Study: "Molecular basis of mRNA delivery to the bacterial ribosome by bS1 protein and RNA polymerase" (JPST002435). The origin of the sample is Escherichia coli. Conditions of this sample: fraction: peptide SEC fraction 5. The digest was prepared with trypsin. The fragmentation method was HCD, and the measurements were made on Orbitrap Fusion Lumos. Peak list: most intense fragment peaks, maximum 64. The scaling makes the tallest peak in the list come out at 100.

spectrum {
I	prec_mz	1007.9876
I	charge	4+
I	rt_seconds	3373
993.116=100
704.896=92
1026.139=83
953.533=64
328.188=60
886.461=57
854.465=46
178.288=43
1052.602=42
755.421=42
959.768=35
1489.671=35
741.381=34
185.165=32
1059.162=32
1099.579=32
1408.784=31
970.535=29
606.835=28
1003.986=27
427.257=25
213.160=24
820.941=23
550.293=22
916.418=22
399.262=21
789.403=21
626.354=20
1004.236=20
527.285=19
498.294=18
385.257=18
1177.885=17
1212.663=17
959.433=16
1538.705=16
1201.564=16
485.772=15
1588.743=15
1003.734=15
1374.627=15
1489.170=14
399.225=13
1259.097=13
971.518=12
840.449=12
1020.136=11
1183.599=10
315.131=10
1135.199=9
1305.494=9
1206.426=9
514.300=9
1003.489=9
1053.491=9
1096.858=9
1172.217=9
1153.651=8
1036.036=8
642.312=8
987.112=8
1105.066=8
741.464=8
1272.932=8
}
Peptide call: LVDVAQDLVVTEDDC(triox)GTHEGIMMTPVIEGGDVKEPLR [90%]
Chemical formula: C169H278N44O63S3
Monoisotopic mass: 4027.9064 Da
Precursor mass error: +3.7 ppm
Bonds covered: 25 of 36
Protein match: DNA-directed RNA polymerase subunit beta' (rpoC, P0A8T8)
Taxon: Escherichia coli
Residues the ladder does not order: L1-V2, G16-H18, G20-I21, P25-V26, G29-D31, V32-K33, P35-R37
Interpreted peaks: a2 at 185.17 | b2 at 213.16 | int. AQD at 315.13 | b3 at 328.19 | y3 at 385.26 | int. VIEG at 399.23 | a4 at 399.26 | b4 at 427.26 | y9²⁺ at 485.77 | b5 at 498.29 | y4 at 514.30 | y10²⁺ at 550.29 | y11²⁺ at 606.84 | b6 at 626.35 | y13²⁺ at 704.90 | b7 at 741.38 | y6 at 741.46 | y14²⁺ at 755.42 | y22³⁺ at 789.40 | y15²⁺ at 820.94 | b8 at 854.47 | y16²⁺ at 886.46 | y25³⁺ at 916.42 | b9 at 953.53 | y26³⁺ at 959.43 | y26³⁺ isotope at 959.77 | y9 at 970.54 | y18²⁺ at 971.52 | y27³⁺ at 993.12 | p-H2O⁴⁺ at 1003.49 | p-NH3⁴⁺ at 1003.73 | p-NH3⁴⁺ isotope at 1003.99 | p-NH3⁴⁺ 2nd isotope at 1004.24 | y28³⁺ at 1026.14 | y19²⁺ at 1036.04 | b10 at 1052.60 | y29³⁺ at 1059.16 | y30³⁺ at 1096.86 | y10 at 1099.58 | y31³⁺ at 1135.20 | b11 at 1153.65 | y32³⁺ at 1177.89 | y22²⁺ at 1183.60 | y33³⁺ at 1201.56 | y11 at 1212.66 | y23²⁺ at 1259.10 | y35³⁺ at 1272.93 | y13 at 1408.78 | y27²⁺ at 1489.17 | y27²⁺ isotope at 1489.67 | y28²⁺ at 1538.71